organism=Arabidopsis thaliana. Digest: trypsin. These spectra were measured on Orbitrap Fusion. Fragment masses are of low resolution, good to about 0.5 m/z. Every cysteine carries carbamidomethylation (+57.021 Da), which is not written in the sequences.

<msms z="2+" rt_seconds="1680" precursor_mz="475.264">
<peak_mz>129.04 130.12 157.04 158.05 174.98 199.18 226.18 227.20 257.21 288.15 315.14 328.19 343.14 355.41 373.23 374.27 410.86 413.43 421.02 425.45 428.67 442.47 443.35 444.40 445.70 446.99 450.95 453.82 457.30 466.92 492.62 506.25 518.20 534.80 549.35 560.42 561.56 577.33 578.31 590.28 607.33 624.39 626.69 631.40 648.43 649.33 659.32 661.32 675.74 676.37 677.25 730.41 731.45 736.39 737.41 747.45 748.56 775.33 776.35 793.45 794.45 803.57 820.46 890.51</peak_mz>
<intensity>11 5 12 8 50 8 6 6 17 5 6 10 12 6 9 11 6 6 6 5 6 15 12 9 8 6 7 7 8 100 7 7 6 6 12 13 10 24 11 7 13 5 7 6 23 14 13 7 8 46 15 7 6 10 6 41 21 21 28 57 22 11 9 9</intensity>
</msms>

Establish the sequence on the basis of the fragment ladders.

The precursor m/z of 475.264 at charge 2+ translates to a neutral mass of 948.513 Da.

y ladder, starting at 19.018 for water plus a proton, read from the C-terminus:
y1 174.98: +155.96 = R
y3 373.23: +198.25 = a gap that may be P + T, or V + V (this step gives no order)
y5 607.33: +234.10 = a gap that may be A + Y, or F + S, or H + P, or M(+15.99) + S (this step gives no order)
y6 736.39: +129.06 = E
y7 793.45: +57.06 = G
From the last y ion to the intact peptide (MH+): 156.07 = R

Stepping through the b ions from the N-terminus, beginning from a proton (1.007):
b ion 343.14: +342.13 = a gap that may be R + W (this step gives no order)
b ion 506.25: +163.11 = Y
b ion 577.33: +71.08 = A
b ion 676.37: +99.04 = V
b ion 775.33: +98.96 = V
Subtract the last b ion from the whole peptide (MH+, less water): 156.18 = R

So the match is RGEYAVVR, and its mass works out to 948.514 Da.

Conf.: 0.99
Labelled peaks:
a(1): 129.04
y(1)-H2O: 157.04
y(1): 174.98
y(2)-NH3: 257.21
a(3): 315.14
b(3): 343.14
y(3): 373.23
b(4): 506.25
b(5): 577.33
b(5) isotope: 578.31
y(5)-NH3: 590.28
y(5): 607.33
b(6)-NH3: 659.32
b(6): 676.37
b(6) isotope: 677.25
y(6): 736.39
y(6) isotope: 737.41
b(7): 775.33
y(7)-NH3: 776.35
y(7): 793.45
y(7) isotope: 794.45